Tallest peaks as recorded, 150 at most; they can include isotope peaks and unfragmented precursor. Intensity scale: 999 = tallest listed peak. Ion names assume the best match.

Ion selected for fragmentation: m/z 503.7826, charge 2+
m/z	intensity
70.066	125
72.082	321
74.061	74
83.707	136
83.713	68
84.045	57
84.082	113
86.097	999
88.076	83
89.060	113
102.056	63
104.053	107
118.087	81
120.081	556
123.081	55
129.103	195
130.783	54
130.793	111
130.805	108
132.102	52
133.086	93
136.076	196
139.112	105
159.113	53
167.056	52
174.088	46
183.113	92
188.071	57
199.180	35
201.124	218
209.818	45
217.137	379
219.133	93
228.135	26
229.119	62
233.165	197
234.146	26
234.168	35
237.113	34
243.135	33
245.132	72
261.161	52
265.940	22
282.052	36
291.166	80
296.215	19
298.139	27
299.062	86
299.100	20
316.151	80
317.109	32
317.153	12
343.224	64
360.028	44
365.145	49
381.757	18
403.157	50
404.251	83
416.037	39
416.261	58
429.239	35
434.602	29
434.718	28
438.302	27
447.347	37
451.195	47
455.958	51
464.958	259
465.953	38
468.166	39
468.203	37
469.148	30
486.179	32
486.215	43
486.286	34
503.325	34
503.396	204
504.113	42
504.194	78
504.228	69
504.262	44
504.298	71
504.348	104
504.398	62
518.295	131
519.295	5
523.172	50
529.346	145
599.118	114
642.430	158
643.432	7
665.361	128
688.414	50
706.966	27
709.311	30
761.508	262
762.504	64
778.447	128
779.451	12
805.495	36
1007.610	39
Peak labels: y2 234.146; y3 291.166; y4 404.251; y5 518.295; y6 665.361; y7 778.447; b2 229.119; y1-H2O 129.103; a1 102.056; a2 201.124; imm(V) 72.082; imm(E-H2O) 84.045; imm(K-NH3) 84.082; imm(L/I) 86.097; imm(F) 120.081; y5 13C 519.295; y7 13C 779.451
Peptide: EVLFNLGSK
Confidence: firm, 99%
Chemical formula: C46H75N11O14
Explained intensity: 35%
Bonds covered: 6 of 8
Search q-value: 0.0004
Observed mass: 1005.551 Da

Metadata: Derived from Homo sapiens. Conditions of this sample: material: leukemic blasts; clinical group: acute myeloid leukemia; extract: MHC class I peptides. The workflow contained no protease digestion step. Instrument: Q Exactive HF.